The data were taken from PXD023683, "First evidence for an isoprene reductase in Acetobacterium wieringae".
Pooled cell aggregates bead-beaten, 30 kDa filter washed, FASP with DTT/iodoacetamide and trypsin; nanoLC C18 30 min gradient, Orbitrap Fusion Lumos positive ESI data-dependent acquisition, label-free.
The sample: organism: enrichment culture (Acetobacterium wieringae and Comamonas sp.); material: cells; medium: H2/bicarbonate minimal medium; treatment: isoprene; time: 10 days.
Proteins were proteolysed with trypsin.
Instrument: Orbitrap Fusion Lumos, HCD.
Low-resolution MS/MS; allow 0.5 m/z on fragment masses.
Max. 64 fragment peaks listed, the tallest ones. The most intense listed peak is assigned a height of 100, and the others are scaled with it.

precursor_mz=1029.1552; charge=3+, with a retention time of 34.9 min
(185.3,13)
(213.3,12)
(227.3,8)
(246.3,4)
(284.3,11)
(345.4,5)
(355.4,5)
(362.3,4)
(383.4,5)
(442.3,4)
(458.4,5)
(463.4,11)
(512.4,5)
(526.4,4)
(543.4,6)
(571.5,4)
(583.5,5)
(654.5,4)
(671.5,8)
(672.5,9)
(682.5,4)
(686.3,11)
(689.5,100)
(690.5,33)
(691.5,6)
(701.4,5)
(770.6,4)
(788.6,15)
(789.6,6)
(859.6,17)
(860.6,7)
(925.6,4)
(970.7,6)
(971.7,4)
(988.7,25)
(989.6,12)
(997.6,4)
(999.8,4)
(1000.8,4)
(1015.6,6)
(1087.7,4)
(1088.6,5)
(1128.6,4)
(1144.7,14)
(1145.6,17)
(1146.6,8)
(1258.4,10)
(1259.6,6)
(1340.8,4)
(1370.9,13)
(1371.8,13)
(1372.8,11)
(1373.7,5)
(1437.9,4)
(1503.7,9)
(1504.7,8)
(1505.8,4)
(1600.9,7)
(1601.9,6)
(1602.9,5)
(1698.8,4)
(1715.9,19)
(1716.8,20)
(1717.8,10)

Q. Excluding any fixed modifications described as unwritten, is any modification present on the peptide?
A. The answer is no.

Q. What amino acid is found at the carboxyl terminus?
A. K, lysine.

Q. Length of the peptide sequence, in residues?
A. It has 28 residues.

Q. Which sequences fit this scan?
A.
1. LVMNLGYSHPVEMEDPEGVEAVPETNTK	99%

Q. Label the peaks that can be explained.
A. y3 at 362.3; y4 at 463.4; y6 at 689.5; y7 at 788.6; y8 at 859.6; y9 at 988.7; y10 at 1087.7; y11 at 1144.7; y13 at 1370.9; y13^2 at 686.3; y23^2 at 1258.4; y25^2 at 1371.8; b2 at 213.3; b4 at 458.4; b5 at 571.5; b9 at 1015.6; b12 at 1340.8; b14 at 1600.9; b15 at 1715.9; y6-NH3 at 672.5; y7-H2O at 770.6; y9-H2O at 970.7; b9-H2O at 997.6; b15-NH3 at 1698.8; a2 at 185.3; a5 at 543.4; y6 isotope at 690.5; y7 isotope at 789.6; y9 isotope at 989.6; b14 isotope at 1601.9; b15 isotope at 1716.8

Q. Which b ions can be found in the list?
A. b2, b4, b5, b9, b12, b14 and b15.